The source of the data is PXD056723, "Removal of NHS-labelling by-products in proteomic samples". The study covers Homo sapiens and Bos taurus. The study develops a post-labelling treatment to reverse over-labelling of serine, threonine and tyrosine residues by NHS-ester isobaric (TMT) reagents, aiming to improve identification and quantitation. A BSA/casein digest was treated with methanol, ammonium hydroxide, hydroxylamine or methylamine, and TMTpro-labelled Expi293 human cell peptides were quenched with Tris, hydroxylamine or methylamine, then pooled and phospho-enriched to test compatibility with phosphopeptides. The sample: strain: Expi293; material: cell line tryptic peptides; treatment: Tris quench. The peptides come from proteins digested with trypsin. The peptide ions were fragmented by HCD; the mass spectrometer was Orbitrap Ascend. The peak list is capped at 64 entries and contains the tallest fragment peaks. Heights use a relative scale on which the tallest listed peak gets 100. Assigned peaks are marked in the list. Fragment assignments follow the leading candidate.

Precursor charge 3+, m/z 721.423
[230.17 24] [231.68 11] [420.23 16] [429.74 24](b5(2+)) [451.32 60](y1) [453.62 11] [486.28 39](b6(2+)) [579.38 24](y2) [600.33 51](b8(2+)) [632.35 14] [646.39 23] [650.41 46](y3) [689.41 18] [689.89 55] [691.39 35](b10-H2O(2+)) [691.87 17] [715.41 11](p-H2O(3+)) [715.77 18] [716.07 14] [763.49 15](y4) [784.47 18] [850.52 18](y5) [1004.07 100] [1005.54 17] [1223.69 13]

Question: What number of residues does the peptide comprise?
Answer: Residues: 14.

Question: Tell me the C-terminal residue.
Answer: Lysine (K).

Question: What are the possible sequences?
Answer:
- (tmtpro)-HSLSELIDISIAQK(tmtpro) (confidence 0.99)

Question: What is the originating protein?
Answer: Anaphase-promoting complex subunit 5 (ANAPC5, Q9UJX4, Homo sapiens), residues 412 to 425; it is shared, with other genes numbering 1.

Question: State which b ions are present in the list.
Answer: b5, b6 and b8.

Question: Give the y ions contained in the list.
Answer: y1, y2, y3, y4 and y5.

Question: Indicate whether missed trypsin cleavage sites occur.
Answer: Missed cleavages: none.